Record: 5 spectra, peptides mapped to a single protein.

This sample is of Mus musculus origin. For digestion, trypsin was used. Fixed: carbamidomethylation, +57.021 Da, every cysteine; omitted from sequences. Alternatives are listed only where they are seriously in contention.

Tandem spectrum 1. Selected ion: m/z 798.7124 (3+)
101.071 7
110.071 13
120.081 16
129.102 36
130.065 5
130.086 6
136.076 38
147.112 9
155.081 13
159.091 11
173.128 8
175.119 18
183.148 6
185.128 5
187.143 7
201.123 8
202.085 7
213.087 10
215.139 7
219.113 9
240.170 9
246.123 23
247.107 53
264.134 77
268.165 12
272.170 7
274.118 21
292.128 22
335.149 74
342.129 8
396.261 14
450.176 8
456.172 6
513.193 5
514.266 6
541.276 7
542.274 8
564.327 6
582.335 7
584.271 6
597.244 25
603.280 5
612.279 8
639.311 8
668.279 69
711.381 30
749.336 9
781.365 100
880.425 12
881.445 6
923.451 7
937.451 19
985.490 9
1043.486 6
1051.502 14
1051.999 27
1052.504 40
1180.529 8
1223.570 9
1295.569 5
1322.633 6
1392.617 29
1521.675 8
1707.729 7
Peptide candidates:
  QYPGIKWEPDENGVIAFDCR: confident
Assigned peaks: 781.365 -> y(6) | 264.134 -> a(2) | 335.149 -> y(2) | 668.279 -> y(5) | 1052.504 -> y(18)²⁺+i | 136.076 -> immonium Y | 711.381 -> int. PGIKWE | 1392.617 -> y(12) | 1051.999 -> y(18)²⁺ | 597.244 -> y(4) | 292.128 -> b(2) | 274.118 -> b(2)-H2O | 937.451 -> y(8) | 175.119 -> y(1) | 120.081 -> immonium F | 396.261 -> int. PGIK | 1051.502 -> y(9) | 155.081 -> int. PG | 880.425 -> y(7) | 268.165 -> int. PGI | 159.091 -> immonium W | 213.087 -> int. PD | 749.336 -> b(13)-NH3²⁺ | 219.113 -> int. AF | 1180.529 -> y(10) | 1521.675 -> y(13) | 450.176 -> y(3) | 342.129 -> int. EPD | 541.276 -> b(5)-H2O | 1707.729 -> y(14) | 101.071 -> a(1) | 582.335 -> int. PGIKW | 1043.486 -> y(18)-NH3²⁺ | 456.172 -> int. PDEN | 1295.569 -> y(11) | 513.193 -> int. PDENG | 185.128 -> int. IA

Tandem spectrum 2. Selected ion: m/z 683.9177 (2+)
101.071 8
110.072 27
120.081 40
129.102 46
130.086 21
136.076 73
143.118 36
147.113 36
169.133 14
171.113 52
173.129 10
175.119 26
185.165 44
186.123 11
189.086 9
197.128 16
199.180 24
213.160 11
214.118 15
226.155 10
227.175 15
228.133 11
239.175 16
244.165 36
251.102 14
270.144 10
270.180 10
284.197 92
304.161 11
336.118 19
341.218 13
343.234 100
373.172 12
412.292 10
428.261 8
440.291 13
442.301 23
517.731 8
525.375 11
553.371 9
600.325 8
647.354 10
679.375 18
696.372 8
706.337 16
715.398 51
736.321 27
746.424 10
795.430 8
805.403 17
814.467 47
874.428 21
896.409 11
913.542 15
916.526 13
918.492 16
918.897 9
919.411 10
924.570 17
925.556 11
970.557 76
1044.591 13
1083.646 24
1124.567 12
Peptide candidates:
  GILLGVVGTDVPVK: confident
Assigned peaks: 343.234 -> y(3) | 284.197 -> b(3) | 970.557 -> y(10) | 171.113 -> b(2) | 715.398 -> y(7) | 814.467 -> y(8) | 129.102 -> y(1)-H2O | 147.113 -> y(1) | 143.118 -> a(2) | 199.180 -> int. IL-CO | 1083.646 -> y(11) | 442.301 -> y(4) | 130.086 -> y(1)-NH3 | 197.128 -> int. VP | 913.542 -> y(9) | 227.175 -> int. IL | 169.133 -> int. VP-CO | 373.172 -> int. VGTD | 525.375 -> a(6) | 270.180 -> int. LGV | 553.371 -> b(6)

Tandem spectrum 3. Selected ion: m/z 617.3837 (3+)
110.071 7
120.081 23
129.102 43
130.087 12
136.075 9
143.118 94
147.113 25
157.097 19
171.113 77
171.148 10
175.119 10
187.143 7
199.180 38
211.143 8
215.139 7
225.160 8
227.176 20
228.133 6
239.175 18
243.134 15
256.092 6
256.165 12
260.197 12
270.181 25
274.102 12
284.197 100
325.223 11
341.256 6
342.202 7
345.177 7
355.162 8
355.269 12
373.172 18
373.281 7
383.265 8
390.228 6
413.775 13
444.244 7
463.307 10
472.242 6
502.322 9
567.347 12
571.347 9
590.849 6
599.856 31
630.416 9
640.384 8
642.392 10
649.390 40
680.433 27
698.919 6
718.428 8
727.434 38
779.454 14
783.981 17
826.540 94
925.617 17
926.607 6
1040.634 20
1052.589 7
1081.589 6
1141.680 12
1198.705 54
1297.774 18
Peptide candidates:
  GILLGVVGTDVPVKELLK: confident
Assigned peaks: 284.197 -> b(3) | 143.118 -> a(2) | 826.540 -> y(7) | 171.113 -> b(2) | 1198.705 -> y(11) | 129.102 -> y(1)-H2O | 649.390 -> y(12)²⁺ | 199.180 -> int. IL-CO | 727.434 -> y(14)²⁺ | 599.856 -> y(11)²⁺ | 680.433 -> int. PVKELL | 270.181 -> int. LGV | 147.113 -> y(1) | 227.176 -> int. IL | 1040.634 -> y(9) | 157.097 -> int. GV | 1297.774 -> y(12) | 373.172 -> int. VGTD | 925.617 -> y(8) | 783.981 -> y(15)²⁺ | 243.134 -> int. EL | 413.775 -> y(7)²⁺ | 1141.680 -> y(10) | 567.347 -> int. PVKEL | 355.269 -> y(3)-H2O | 130.087 -> y(1)-NH3 | 274.102 -> int. GTD | 260.197 -> y(2) | 256.165 -> int. GVV | 325.223 -> int. PVK | 463.307 -> y(8)²⁺ | 502.322 -> y(4) | 630.416 -> y(5) | 571.347 -> y(10)²⁺ | 640.384 -> y(12)-H2O²⁺ | 383.265 -> int. LLGV | 718.428 -> y(14)-H2O²⁺ | 187.143 -> y(3)²⁺ | 215.139 -> int. EL-CO | 373.281 -> y(3) | 256.092 -> int. GTD-H2O | 590.849 -> y(11)-H2O²⁺ | 698.919 -> y(13)²⁺

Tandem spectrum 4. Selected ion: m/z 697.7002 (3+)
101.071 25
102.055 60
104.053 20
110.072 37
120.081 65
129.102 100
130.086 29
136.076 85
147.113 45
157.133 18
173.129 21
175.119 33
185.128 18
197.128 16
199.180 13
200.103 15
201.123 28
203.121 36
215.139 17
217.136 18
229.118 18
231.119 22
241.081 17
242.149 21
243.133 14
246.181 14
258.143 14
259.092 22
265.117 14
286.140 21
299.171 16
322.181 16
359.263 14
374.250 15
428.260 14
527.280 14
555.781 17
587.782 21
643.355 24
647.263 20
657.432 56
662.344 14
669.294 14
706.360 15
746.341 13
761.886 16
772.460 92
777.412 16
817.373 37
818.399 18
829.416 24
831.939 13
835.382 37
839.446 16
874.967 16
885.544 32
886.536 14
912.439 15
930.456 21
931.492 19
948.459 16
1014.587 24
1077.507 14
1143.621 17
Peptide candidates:
  EYEKDVAIEEIDGLQLVK: fairly confident
Assigned peaks: 129.102 -> y(1)-H2O | 772.460 -> y(7) | 136.076 -> immonium Y | 102.055 -> a(1) | 657.432 -> y(6) | 147.113 -> y(1) | 835.382 -> b(7) | 817.373 -> b(7)-H2O | 885.544 -> y(8) | 130.086 -> y(1)-NH3 | 101.071 -> immonium Q | 1014.587 -> y(9) | 930.456 -> b(8)-H2O | 286.140 -> int. DVA | 647.263 -> b(5)-H2O | 1143.621 -> y(10) | 299.171 -> int. GLQ | 948.459 -> b(8) | 359.263 -> y(3) | 265.117 -> a(2) | 1077.507 -> b(9) | 246.181 -> y(2) | 746.341 -> b(13)²⁺

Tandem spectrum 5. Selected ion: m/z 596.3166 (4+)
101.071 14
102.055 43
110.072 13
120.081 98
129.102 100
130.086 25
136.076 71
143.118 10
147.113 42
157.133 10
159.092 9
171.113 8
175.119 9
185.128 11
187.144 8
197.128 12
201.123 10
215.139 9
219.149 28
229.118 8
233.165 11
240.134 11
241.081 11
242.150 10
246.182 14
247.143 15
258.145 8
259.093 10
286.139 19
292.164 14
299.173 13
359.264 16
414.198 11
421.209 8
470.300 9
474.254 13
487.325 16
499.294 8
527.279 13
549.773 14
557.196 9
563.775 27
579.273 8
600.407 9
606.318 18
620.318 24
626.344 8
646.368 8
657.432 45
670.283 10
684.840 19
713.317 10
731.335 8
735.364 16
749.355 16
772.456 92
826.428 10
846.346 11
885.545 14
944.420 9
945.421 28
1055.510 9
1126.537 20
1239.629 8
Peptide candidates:
  YKEYEKDVAIEEIDGLQLVK: confident
Assigned peaks: 129.102 -> y(1)-H2O | 772.456 -> y(7) | 136.076 -> immonium Y | 657.432 -> y(6) | 102.055 -> immonium E | 147.113 -> y(1) | 563.775 -> b(9)²⁺ | 130.086 -> y(1)-NH3 | 620.318 -> b(10)²⁺ | 1126.537 -> b(9) | 286.139 -> int. DVA | 684.840 -> b(11)²⁺ | 749.355 -> b(12)²⁺ | 487.325 -> y(4) | 359.264 -> y(3) | 292.164 -> b(2) | 885.545 -> y(8) | 101.071 -> immonium Q | 246.182 -> y(2) | 299.173 -> int. GLQ | 240.134 -> int. KE-H2O | 185.128 -> int. AI | 414.198 -> int. DGLQ | 241.081 -> int. EE-H2O | 143.118 -> int. VA-CO | 713.317 -> b(5) | 259.093 -> int. EE | 201.123 -> int. ID-CO | 157.133 -> int. AI-CO | 242.150 -> int. LQ | 600.407 -> y(5) | 470.300 -> y(4)-NH3 | 1055.510 -> b(8) | 171.113 -> int. VA | 1239.629 -> b(10) | 421.209 -> b(3) | 229.118 -> int. ID | 258.145 -> int. KE

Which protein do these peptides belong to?
Voltage-dependent calcium channel subunit alpha-2/delta-3 (Cacna2d3, Q9Z1L5).

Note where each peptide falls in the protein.
YKEYEKDVAIEEIDGLQLVK (70-89), EYEKDVAIEEIDGLQLVK (72-89), QYPGIKWEPDENGVIAFDCR (223-242), GILLGVVGTDVPVK (494-507), GILLGVVGTDVPVKELLK (494-511).

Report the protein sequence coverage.
5%, that is 58 of 1091 residues.